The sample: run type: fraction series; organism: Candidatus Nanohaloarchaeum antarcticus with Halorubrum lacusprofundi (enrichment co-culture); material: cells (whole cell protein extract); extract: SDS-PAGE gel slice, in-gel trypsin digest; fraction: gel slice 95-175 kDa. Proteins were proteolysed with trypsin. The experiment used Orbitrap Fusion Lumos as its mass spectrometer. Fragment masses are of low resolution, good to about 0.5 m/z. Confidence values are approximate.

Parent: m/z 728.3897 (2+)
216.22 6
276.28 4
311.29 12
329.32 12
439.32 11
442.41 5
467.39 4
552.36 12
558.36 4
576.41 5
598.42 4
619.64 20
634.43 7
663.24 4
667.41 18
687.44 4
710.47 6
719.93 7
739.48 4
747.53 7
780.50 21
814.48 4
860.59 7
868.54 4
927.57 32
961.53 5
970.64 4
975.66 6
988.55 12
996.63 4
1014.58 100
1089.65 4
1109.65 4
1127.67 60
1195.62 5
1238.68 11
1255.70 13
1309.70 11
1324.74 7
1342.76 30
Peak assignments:
y8: 1014.58
y9: 1127.67
y7: 927.57
y11: 1342.76
y6: 780.50
y10-H2O++: 619.64
y5: 667.41
y10: 1255.70
b3: 329.32
y4: 552.36
b3-H2O: 311.29
b11: 1309.70
y3: 439.32
y10-NH3: 1238.68
y11-H2O: 1324.74
b4: 442.41
y9-H2O: 1109.65
y8-H2O: 996.63
y2: 276.28
Top candidate: ISQLSFLDLYEK, 85% / ISQLSFIDLYEK, 15%
The I/L forms fit the peaks equally well.
Chemical formula: C68H106N14O21
Theoretical neutral mass: 1454.7657 Da
Precursor mass error: -0.6 ppm
Share of listed intensity explained: 78%
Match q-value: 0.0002
Residues whose order the peaks leave open: none